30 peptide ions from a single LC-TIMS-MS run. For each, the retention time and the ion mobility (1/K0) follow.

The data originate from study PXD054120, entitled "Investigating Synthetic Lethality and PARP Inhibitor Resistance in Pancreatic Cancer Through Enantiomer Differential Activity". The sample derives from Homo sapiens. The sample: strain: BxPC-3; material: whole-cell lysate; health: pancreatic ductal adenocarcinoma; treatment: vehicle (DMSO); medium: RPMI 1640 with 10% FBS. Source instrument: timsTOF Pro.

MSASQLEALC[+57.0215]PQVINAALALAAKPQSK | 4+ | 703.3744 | 51.8 min | 0.946
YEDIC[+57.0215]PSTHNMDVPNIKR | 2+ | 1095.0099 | 25.7 min | 1.154
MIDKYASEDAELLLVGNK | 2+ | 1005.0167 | 37.9 min | 1.151
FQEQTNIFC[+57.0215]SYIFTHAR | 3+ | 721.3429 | 42.0 min | 0.926
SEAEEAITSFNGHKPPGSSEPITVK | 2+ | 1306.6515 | 28.3 min | 1.251
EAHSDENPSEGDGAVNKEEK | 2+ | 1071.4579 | 11.6 min | 1.101
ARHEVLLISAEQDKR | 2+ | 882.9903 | 17.0 min | 1.114
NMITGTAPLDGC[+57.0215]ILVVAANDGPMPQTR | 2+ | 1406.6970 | 48.5 min | 1.339
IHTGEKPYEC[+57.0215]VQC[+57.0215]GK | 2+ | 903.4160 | 14.0 min | 1.044
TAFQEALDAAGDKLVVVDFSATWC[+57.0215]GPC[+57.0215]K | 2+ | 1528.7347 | 52.2 min | 1.369
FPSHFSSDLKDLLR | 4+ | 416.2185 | 37.2 min | 0.758
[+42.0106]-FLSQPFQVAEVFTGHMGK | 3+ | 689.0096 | 49.5 min | 0.942
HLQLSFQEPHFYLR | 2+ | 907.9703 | 36.8 min | 1.132
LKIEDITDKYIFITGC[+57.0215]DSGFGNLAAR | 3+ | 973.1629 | 47.3 min | 1.014
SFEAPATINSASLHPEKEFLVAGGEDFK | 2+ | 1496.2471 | 39.3 min | 1.386
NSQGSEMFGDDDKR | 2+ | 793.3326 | 16.0 min | 0.998
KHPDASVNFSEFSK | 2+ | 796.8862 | 21.9 min | 1.002
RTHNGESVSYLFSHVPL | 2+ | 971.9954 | 38.1 min | 1.129
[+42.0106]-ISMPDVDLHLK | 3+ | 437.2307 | 36.5 min | 0.745
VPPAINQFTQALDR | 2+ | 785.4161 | 40.5 min | 1.014
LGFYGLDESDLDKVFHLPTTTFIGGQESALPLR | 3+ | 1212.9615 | 57.6 min | 1.112
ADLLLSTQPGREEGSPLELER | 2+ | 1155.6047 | 37.0 min | 1.216
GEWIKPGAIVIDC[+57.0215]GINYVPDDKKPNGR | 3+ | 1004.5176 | 36.0 min | 0.976
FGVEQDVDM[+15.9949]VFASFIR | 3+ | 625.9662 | 57.6 min | 0.853
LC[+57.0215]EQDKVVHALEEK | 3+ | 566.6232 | 22.5 min | 0.823
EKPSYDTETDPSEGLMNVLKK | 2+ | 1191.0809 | 33.4 min | 1.190
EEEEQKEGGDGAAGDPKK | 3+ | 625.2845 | 8.7 min | 0.864
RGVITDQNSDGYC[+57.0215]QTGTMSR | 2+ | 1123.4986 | 19.6 min | 1.143
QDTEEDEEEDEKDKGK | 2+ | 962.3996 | 10.5 min | 1.044
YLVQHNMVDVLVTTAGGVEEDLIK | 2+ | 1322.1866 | 55.6 min | 1.361